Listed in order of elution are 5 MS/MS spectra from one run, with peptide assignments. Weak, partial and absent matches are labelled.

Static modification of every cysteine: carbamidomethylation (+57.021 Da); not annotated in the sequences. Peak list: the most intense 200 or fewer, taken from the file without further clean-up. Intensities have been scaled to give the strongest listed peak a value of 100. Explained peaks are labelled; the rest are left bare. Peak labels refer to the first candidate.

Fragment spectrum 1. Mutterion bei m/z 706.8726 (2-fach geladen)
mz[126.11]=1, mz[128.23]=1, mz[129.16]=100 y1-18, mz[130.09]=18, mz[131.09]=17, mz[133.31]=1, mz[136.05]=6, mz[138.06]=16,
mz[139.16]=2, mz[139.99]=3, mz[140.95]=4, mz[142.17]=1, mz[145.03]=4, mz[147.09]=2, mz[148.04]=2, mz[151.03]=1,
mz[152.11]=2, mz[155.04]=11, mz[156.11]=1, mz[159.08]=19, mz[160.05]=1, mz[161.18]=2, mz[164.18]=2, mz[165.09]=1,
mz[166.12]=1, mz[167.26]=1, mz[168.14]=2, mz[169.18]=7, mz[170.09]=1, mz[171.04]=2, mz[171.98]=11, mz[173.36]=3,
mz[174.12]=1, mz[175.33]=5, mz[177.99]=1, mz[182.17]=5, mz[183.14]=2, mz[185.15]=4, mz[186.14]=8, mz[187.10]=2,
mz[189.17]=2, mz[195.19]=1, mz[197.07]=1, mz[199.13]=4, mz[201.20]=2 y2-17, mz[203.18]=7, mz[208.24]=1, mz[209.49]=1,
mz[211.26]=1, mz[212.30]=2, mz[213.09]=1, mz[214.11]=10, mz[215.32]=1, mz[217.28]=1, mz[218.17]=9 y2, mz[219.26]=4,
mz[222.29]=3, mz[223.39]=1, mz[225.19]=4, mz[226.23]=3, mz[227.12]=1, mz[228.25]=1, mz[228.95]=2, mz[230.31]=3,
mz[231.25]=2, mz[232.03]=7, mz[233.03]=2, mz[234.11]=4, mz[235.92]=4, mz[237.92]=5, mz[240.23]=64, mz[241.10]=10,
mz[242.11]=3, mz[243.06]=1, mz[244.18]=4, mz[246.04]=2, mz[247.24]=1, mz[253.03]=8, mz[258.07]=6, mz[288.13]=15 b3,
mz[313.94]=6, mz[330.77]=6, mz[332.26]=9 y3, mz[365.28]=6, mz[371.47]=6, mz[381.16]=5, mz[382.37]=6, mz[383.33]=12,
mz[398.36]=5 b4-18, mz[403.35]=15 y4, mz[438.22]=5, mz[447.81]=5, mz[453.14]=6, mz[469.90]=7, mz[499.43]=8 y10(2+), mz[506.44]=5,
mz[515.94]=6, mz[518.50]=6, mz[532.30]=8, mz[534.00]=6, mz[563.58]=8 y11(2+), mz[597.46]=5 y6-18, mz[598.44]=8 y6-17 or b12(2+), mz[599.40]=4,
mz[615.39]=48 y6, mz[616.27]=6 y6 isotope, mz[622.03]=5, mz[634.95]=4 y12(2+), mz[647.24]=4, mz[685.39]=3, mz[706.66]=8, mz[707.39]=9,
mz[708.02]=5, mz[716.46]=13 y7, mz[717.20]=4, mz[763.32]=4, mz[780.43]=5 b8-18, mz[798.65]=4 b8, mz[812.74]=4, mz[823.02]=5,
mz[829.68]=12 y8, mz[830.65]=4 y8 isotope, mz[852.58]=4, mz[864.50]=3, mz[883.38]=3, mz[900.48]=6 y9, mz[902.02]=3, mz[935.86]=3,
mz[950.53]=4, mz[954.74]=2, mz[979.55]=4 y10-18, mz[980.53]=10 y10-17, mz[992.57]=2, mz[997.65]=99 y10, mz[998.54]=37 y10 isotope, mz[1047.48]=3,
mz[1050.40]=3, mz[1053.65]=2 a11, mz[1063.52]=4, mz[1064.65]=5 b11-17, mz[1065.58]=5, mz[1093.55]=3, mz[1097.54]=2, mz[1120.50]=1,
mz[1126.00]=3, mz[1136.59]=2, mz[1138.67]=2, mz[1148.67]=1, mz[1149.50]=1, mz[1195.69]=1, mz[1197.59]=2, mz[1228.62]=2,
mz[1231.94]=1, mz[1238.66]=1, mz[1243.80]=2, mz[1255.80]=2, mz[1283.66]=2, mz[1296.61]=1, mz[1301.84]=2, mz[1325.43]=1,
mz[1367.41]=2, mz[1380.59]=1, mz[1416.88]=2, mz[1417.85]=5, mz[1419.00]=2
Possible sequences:
  SGE(+14.02)KPALTPDANAK: 0.80
  another sequence or form: 0.20

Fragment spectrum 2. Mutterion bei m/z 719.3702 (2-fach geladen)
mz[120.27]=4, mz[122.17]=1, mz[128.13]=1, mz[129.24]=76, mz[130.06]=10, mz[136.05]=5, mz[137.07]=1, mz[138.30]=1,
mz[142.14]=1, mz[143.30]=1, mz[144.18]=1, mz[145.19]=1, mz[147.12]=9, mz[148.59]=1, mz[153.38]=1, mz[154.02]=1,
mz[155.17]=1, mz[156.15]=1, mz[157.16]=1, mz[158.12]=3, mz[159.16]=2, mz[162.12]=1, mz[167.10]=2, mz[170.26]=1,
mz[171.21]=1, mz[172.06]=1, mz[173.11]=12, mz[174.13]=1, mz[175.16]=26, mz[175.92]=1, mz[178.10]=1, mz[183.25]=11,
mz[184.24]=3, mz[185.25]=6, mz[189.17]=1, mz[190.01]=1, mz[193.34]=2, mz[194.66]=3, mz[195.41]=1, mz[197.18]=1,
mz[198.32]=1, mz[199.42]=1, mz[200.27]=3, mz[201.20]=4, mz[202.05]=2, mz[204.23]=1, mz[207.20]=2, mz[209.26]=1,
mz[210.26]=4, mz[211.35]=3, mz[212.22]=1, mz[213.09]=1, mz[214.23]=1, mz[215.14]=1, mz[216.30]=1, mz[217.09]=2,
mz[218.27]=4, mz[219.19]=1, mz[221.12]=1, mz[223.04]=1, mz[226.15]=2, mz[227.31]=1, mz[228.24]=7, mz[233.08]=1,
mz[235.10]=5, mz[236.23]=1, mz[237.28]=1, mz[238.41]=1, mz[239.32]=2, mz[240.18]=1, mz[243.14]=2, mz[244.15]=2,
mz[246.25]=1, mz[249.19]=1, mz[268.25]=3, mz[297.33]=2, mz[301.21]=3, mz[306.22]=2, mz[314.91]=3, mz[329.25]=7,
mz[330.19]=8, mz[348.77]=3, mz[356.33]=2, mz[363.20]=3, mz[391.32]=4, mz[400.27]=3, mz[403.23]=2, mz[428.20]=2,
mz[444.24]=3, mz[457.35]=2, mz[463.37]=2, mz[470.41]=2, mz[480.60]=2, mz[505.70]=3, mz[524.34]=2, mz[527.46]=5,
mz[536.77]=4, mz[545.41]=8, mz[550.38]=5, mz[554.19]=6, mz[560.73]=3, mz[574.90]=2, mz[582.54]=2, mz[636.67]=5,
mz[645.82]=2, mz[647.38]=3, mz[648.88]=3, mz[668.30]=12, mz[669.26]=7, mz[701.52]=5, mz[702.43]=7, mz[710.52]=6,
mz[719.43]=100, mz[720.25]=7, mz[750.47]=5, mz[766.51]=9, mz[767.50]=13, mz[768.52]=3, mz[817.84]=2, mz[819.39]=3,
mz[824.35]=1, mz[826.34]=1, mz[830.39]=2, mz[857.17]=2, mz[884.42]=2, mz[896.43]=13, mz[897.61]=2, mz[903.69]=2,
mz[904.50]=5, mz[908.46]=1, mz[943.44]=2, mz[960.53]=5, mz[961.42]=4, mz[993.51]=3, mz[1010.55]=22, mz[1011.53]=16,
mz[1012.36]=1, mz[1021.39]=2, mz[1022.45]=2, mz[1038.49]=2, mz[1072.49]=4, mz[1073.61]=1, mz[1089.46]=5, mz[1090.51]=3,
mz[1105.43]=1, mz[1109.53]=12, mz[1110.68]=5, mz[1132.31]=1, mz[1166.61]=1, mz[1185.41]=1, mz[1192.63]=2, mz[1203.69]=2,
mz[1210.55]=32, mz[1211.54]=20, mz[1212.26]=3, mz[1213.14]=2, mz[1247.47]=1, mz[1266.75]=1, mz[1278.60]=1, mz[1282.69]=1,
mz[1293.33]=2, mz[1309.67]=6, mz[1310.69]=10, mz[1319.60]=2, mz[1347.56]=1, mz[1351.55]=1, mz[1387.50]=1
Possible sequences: unidentified

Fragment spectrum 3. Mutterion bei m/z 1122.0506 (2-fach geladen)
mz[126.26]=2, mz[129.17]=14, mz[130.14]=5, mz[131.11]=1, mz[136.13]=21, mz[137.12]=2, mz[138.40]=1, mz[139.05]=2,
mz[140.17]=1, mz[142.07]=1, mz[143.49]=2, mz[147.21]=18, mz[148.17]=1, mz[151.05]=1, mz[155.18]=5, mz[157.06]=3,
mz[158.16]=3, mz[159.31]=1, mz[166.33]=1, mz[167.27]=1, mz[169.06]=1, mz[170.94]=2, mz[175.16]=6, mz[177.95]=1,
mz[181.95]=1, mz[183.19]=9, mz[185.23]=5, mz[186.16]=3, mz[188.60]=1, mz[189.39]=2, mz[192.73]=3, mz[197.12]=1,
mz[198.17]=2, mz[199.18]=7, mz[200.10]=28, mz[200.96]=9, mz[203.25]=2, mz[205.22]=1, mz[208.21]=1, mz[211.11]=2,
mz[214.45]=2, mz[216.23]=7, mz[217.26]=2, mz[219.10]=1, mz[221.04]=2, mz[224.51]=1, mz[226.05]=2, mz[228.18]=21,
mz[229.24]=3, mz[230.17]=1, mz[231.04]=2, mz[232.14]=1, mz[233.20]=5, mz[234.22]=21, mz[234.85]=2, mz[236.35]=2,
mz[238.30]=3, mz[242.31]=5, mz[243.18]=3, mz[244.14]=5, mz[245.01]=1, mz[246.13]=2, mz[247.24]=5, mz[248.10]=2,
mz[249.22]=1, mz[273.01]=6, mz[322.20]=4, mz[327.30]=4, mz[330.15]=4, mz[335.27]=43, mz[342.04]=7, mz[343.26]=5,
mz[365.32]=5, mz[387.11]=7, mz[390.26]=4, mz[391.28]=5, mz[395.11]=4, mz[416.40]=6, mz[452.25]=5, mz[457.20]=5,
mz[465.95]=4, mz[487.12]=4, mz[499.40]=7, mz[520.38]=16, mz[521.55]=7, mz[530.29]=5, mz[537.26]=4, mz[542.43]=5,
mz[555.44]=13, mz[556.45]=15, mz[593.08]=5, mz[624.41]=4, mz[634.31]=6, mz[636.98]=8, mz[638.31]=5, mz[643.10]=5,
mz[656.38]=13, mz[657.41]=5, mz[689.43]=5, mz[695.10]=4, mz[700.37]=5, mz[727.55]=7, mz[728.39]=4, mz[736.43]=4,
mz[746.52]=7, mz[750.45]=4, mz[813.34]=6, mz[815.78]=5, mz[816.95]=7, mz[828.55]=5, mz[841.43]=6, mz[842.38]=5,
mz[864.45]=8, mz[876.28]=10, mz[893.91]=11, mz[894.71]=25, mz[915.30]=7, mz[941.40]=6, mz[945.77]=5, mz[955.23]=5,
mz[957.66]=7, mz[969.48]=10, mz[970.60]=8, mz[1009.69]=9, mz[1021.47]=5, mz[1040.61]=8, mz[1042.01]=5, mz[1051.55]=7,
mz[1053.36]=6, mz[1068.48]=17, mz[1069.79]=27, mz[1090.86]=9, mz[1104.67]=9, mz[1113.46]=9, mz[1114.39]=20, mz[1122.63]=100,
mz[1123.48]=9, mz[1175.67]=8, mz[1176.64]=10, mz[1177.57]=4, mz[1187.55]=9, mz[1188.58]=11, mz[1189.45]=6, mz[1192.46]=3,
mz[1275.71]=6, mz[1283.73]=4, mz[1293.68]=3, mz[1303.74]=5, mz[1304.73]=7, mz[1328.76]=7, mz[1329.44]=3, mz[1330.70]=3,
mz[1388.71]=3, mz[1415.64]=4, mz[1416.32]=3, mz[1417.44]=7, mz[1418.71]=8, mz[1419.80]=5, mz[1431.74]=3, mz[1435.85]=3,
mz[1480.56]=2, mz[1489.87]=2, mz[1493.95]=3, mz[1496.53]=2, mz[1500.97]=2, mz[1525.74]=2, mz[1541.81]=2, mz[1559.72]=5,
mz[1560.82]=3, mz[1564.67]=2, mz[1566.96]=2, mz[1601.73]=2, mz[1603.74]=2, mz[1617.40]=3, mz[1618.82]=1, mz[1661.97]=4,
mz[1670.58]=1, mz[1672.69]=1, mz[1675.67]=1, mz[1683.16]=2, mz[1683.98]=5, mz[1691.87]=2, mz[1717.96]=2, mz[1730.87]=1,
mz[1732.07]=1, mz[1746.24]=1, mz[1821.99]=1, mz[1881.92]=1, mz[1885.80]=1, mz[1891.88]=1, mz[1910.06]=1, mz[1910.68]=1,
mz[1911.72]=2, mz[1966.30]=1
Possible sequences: none found

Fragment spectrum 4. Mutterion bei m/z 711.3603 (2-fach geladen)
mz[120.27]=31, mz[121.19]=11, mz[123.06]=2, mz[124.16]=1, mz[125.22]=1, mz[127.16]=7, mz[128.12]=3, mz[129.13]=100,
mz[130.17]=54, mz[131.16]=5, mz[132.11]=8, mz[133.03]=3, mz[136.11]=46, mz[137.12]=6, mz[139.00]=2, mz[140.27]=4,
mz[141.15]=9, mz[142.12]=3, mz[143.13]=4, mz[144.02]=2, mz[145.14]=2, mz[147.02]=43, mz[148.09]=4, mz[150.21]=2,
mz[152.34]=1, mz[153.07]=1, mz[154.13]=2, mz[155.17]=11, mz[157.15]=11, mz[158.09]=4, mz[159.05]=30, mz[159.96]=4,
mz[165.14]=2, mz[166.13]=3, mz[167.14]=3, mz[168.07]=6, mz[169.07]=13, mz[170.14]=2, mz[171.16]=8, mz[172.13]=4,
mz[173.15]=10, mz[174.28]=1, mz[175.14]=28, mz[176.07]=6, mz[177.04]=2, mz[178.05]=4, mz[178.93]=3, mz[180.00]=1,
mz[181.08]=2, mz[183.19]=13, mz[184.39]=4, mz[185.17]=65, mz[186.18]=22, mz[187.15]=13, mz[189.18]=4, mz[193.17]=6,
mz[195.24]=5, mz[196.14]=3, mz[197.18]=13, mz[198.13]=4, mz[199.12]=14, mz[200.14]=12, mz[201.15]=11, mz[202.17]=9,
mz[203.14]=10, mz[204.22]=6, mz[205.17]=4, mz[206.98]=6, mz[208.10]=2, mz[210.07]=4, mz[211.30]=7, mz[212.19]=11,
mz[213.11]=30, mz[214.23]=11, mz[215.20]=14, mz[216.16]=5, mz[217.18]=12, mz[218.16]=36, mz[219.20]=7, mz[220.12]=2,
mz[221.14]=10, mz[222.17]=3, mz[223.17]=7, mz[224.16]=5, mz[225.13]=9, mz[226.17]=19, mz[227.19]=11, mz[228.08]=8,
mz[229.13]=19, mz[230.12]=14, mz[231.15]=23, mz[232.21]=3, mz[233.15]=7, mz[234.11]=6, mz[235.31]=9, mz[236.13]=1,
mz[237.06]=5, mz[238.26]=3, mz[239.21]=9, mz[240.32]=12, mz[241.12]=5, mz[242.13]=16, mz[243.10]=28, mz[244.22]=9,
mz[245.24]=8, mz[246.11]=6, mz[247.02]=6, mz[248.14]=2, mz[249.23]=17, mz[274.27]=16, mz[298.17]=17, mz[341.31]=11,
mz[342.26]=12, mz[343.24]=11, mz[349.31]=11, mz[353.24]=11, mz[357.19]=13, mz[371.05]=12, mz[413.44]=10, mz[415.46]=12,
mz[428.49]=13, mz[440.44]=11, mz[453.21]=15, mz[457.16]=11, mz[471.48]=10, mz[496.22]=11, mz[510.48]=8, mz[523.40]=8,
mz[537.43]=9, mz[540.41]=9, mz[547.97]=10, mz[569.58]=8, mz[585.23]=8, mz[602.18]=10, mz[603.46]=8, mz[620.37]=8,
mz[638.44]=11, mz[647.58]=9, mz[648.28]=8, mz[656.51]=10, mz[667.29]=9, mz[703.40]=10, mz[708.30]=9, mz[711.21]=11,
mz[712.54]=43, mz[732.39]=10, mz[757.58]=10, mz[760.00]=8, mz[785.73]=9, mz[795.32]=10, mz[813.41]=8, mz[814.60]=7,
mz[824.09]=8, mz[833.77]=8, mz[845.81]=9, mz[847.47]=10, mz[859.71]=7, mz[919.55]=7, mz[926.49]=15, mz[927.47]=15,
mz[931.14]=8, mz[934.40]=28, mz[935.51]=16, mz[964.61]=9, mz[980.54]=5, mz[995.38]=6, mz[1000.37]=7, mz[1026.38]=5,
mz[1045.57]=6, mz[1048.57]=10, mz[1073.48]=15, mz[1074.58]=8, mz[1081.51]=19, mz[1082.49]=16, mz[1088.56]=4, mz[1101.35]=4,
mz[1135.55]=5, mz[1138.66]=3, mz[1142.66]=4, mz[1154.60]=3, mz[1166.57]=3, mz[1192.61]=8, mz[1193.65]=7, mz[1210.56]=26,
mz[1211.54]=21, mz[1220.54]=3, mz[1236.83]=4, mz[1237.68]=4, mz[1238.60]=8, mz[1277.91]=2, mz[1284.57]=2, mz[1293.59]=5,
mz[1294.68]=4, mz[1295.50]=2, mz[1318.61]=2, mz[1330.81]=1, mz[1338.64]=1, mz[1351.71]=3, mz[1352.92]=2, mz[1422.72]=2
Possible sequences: no reliable match

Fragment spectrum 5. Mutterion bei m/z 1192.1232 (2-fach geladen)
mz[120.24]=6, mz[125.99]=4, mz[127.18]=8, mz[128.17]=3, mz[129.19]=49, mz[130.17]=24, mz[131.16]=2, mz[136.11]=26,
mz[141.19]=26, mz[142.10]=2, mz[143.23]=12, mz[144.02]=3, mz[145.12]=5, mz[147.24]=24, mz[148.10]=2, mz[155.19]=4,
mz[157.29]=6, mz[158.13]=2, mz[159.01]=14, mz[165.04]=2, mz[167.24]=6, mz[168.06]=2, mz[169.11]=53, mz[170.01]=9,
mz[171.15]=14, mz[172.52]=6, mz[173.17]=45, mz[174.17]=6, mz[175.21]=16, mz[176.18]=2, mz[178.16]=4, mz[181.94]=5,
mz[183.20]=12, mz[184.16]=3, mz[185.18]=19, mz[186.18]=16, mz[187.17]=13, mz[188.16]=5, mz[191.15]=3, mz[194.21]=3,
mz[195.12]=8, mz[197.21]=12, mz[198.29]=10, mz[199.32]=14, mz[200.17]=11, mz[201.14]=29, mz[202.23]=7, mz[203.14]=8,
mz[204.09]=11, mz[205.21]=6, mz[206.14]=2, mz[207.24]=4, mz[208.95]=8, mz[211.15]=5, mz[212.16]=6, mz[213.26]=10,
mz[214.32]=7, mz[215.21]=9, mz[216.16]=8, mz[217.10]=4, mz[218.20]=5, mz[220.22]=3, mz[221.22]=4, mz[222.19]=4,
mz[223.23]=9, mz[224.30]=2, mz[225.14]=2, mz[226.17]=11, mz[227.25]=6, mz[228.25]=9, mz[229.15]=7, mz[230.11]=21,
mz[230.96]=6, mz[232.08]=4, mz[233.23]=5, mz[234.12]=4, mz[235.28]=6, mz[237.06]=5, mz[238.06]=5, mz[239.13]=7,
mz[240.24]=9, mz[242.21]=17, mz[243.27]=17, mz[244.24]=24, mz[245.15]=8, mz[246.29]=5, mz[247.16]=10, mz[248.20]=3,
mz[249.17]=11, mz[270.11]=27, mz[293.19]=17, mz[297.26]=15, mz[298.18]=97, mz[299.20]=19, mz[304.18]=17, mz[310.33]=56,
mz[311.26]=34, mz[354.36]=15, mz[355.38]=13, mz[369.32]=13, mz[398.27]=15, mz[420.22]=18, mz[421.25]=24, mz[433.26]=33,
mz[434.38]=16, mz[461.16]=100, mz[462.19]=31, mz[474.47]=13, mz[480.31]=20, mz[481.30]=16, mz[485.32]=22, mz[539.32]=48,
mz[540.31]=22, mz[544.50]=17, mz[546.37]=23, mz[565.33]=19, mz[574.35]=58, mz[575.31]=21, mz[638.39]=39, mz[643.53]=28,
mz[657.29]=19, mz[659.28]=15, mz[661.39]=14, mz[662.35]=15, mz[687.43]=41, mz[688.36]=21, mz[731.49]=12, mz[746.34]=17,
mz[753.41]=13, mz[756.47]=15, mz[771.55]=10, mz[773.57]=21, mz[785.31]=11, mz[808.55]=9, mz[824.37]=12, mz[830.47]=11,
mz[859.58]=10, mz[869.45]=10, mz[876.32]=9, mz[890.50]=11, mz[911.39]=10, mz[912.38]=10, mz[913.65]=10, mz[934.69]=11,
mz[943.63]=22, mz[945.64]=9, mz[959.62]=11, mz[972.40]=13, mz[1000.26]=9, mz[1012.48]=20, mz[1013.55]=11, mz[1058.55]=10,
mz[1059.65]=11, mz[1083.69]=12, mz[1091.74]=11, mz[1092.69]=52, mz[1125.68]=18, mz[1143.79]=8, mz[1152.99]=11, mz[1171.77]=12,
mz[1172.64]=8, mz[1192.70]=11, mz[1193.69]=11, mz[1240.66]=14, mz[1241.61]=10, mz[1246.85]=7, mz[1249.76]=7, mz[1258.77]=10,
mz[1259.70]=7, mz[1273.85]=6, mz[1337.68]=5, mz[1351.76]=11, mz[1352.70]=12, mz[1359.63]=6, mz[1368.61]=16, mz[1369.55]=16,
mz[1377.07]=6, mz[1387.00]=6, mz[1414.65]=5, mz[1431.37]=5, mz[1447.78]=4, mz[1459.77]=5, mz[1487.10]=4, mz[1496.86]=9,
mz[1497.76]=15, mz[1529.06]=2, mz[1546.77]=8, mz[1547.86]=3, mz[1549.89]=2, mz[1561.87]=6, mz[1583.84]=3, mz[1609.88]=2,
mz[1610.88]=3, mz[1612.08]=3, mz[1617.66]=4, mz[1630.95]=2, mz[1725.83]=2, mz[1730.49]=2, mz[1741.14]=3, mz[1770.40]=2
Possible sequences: unassigned

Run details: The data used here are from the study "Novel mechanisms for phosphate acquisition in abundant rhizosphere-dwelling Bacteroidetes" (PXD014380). organism=Flavobacterium sp. 316. Cultures in Minimal A medium (glucose) with 1.4 mM or 50 µM KH2PO4, harvested mid-exponential (~18 h); tryptic peptides, nanoLC reversed phase C18 (PepMap), Orbitrap Fusion, HCD with ion trap MS2, label-free quantification (MaxQuant). Recorded for this sample: strain: DSM2064 (UW101); treatment: phosphate replete; dose: 1.4 mM KH2PO4; medium: Minimal A medium with glucose. Protease for the digest: trypsin. Data were collected on Orbitrap Fusion ETD. MS2 resolution: low (0.5 m/z tolerance).